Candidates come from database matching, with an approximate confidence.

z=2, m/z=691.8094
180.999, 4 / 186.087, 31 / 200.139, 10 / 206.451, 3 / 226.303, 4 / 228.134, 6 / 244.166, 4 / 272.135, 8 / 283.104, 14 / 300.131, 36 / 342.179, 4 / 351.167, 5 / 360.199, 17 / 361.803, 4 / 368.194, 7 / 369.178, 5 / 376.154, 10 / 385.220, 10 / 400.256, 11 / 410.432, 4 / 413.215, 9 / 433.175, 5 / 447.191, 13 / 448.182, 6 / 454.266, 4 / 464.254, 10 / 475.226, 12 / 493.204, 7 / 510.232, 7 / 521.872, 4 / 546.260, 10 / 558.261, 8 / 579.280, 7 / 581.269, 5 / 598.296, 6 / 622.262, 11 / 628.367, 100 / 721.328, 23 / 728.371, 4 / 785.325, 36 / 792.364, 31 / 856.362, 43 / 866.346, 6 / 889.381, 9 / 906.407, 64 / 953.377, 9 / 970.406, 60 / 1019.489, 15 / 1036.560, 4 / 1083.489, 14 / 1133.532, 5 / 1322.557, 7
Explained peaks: y_3+ 360.20; y_4+ 475.23; y_5+ 622.26; y_6+ 785.33; y_7+ 856.36; y_8+ 970.41; y_9+ 1083.49; b_2+ 186.09; b_3+ 300.13; b_4+ 413.22; b_6+ 598.30; y_5-CH4SO+ 558.26; y_6-CH4SO+ 721.33; y_7-CH4SO+ 792.36; y_8-CH4SO+ 906.41; y_8-NH3+ 953.38; y_9-CH4SO+ 1019.49; y_10-CH4SO+ 1133.53; b_3-NH3+ 283.10; b_5-NH3+ 510.23; b_6-NH3+ 581.27; a_3+ 272.14; a_4+ 385.22; int. NL-CO 200.14; int. NL 228.13; int. NNL 342.18
Likeliest peptide: ANNLNAYM[Oxidation]DANR - near certain, 99%
Modifications: oxidation on M8; Mass error: -0.2 ppm; Share of listed intensity explained: 66%; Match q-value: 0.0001; Source protein: Translation initiation factor eIF2B subunit gamma (GCD1, P09032); Protein positions: 395-406; Species: Saccharomyces cerevisiae; Order taken from the database: A1-N2, A10-R12

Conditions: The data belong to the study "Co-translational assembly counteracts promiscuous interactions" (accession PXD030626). The sample comes from Saccharomyces cerevisiae. Sample conditions: material: affinity pull-down eluate. The enzyme used for digestion was trypsin. The peptides were measured on Orbitrap Fusion Lumos. Peaks come from MaxQuant's processed lists, in which most multiply charged fragments are given as 1+.